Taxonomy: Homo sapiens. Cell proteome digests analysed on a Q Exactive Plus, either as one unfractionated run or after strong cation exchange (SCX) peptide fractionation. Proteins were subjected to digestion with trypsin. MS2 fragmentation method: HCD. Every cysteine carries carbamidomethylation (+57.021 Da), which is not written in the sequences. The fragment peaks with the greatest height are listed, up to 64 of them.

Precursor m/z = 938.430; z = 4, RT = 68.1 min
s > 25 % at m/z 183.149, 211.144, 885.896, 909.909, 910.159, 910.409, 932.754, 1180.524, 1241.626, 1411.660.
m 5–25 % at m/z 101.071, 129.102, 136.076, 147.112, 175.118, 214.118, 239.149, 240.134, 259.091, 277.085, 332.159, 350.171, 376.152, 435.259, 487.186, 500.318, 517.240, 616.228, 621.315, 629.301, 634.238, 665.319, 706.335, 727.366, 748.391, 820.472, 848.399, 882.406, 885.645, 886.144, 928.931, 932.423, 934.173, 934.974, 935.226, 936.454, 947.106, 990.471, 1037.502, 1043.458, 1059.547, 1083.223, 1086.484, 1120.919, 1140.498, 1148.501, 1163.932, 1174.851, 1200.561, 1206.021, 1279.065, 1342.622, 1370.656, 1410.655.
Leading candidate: LPPGEQCEGEEDTEYMTPSSRPLRPLDTSQSSR picked at isotope +1, probability 55%; LPPGEQ[Deamidated]CEGEEDTEYMTPSSRPLRPLDTSQSSR, probability 5%; other, probability 40%
The 1 Da shift has two readings: isotope or deamidation.
Peak identities (first sequence): 101.071 [imm Q] | 136.076 [imm Y] | 175.118 [y1] | 183.149 [a2] | 211.144 [b2] | 332.159 [y3-NH3] | 665.319 [y6] | 748.391 [y13-NH3++] | 885.645 [y31++++] | 885.896 [y31++++ isotope] | 886.144 [y31++++ 2nd isotope] | 909.909 [y32++++] | 910.159 [y32++++ isotope] | 910.409 [y32++++ 2nd isotope] | 947.106 [y25+++] | 990.471 [y9] | 1043.458 [y27+++] | 1180.524 [y31+++]